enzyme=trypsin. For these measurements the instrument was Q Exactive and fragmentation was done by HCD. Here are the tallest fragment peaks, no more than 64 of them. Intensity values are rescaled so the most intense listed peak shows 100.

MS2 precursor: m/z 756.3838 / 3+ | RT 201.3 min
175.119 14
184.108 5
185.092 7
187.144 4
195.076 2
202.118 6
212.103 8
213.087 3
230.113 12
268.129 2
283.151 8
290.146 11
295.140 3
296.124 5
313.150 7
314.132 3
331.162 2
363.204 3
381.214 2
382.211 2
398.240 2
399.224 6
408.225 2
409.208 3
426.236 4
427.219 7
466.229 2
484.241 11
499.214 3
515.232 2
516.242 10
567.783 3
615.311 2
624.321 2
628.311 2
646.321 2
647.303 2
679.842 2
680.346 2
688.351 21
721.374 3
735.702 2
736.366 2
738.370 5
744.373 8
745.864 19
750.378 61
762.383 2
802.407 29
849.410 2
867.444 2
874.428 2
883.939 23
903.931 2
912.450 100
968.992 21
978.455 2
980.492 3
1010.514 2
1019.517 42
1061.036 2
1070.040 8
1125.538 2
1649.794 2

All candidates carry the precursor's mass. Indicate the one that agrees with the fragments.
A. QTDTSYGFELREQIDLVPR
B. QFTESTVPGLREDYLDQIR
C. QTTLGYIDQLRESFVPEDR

C.

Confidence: very strong
Matched peaks:
m/z 175.119: y1
m/z 202.118: a2
m/z 212.103: b2-H2O
m/z 213.087: b2-NH3
m/z 230.113: b2
m/z 290.146: y2
m/z 313.150: b3-H2O
m/z 314.132: b3-NH3
m/z 331.162: b3
m/z 426.236: b4-H2O
m/z 427.219: b4-NH3
m/z 484.241: b5-NH3
m/z 499.214: y4-NH3
m/z 516.242: y4
m/z 567.783: y9++
m/z 615.311: y5
m/z 624.321: y10++
m/z 646.321: b6-H2O
m/z 647.303: b6-NH3
m/z 679.842: y11-NH3++
m/z 680.346: y11-NH3++ isotope
m/z 688.351: y11++
m/z 744.373: y6-H2O
m/z 745.864: y12++
m/z 750.378: parent-H2O+++
m/z 762.383: y6
m/z 802.407: y13++
m/z 849.410: y7
m/z 867.444: b15-H2O++
m/z 874.428: b8-H2O
m/z 883.939: y14++
m/z 903.931: y15-NH3++
m/z 912.450: y15++
m/z 968.992: y16++
m/z 978.455: y8
m/z 980.492: b17-H2O++
m/z 1010.514: y17-H2O++
m/z 1019.517: y17++
m/z 1061.036: y18-H2O++
m/z 1070.040: y18++